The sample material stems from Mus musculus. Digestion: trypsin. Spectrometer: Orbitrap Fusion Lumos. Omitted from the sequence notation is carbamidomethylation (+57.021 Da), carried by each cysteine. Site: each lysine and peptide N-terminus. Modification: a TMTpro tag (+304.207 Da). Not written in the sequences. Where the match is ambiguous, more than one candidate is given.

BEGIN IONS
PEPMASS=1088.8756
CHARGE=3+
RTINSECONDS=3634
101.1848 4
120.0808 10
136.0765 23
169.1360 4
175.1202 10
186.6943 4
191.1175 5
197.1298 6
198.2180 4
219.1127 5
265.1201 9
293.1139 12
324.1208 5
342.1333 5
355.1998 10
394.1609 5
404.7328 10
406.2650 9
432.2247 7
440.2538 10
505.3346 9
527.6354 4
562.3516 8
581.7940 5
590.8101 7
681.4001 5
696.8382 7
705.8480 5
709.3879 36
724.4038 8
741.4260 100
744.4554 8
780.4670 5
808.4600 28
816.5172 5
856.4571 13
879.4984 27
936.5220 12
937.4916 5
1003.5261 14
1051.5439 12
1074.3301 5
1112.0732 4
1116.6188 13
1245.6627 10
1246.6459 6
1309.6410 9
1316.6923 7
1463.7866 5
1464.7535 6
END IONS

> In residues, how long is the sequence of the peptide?
It contains 26 residues.

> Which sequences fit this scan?
TVGM[+15.9949]VAGDEETYEVFAELFDPVIQER [0.99]

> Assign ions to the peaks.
[(741.4260, "y6"), (709.3879, "b4"), (808.4600, "b5"), (879.4984, "b6"), (136.0765, "Imm-Y"), (1003.5261, "y8"), (856.4571, "y7"), (1116.6188, "y9"), (293.1139, "YE internal"), (936.5220, "b7"), (1051.5439, "b8"), (1245.6627, "y10"), (175.1202, "y1"), (120.0808, "Imm-F"), (265.1201, "TY internal"), (406.2650, "b1"), (1309.6410, "b10"), (505.3346, "b2"), (562.3516, "b3"), (724.4038, "y6-NH3"), (432.2247, "y3"), (1316.6923, "y11"), (197.1298, "PV internal"), (780.4670, "a5"), (394.1609, "ETY internal"), (191.1175, "FA-CO internal"), (219.1127, "FA internal"), (681.4001, "a4"), (169.1360, "PV-CO internal")]

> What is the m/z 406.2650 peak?
m/z 406.2650 is assigned as b1, that is, the first residue (T), charge 1+.

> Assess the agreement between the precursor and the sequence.
The theoretical m/z is 1088.8696, which gives an error of +5.5 ppm.

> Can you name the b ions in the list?
b1, b2, b3, b4, b5, b6, b7, b8 and b10.